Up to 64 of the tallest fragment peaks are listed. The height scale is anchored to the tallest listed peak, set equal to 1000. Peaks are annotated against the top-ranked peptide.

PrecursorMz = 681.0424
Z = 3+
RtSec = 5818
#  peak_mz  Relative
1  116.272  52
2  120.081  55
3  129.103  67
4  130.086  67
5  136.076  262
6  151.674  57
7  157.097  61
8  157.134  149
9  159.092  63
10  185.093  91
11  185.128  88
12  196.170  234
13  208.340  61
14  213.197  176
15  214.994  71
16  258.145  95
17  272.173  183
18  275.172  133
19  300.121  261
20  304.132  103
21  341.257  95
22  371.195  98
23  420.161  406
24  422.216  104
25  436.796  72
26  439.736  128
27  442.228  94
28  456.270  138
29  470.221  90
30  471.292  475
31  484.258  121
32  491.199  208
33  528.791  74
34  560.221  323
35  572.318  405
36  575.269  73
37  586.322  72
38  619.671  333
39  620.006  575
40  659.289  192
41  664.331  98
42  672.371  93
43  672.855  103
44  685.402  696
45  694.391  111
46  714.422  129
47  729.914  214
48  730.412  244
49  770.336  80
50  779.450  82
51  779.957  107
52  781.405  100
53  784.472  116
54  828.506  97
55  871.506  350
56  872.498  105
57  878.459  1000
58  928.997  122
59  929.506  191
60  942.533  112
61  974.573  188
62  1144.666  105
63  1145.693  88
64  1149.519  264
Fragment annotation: 275.172 is y2 +QK, 471.292 is y4 +PV, 586.322 is y5 +D, 714.422 is y6 +K, 974.573 is y8 +FI, 1144.666 is y10 +GI, 694.391 is y12++ +GW, 729.914 is y13++ +A, 779.450 is y14++ +V, 928.997 is y17++ +PSD, 619.671 is y17+++, 185.128 is b2 +LA, 129.103 is y1-H2O, 130.086 is y1-NH3, 258.145 is y2-NH3, 157.134 is a2, 120.081 is imm. F, 159.092 is imm. W, 620.006 is y17+++ isotope, 730.412 is y13++ isotope, 779.957 is y14++ isotope, 929.506 is y17++ isotope
Suggested sequence: LAPSDVAGWGIFIKDPVQK
Probability correct: 99%
Lower-ranked matches: none found
PTMs: none
Elemental formula: C96H149N23O26
Calculated mass: 2040.1044 Da
Intensity explained: 33%
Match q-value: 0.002
Species: Homo sapiens
Cleavage: one end was not made by the enzyme
Order taken from the database: L1-A2, P3-D5, G8-W9, G10-I11, F12-I13, P16-V17, Q18-K19

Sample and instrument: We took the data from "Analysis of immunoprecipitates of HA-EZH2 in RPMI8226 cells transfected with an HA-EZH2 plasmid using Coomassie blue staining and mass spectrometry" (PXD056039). Sample source (organism): Homo sapiens. Recorded for this sample: strain: RPMI8226; material: myeloma cell line immunoprecipitate; genotype: transfected with HA-EZH2 plasmid; treatment: anti-HA immunoprecipitation (bait HA-EZH2); extract: anti-HA immunoprecipitate, SDS-PAGE gel band, trypsin digest. Digested with trypsin. Data were collected with HCD fragmentation on LTQ Orbitrap.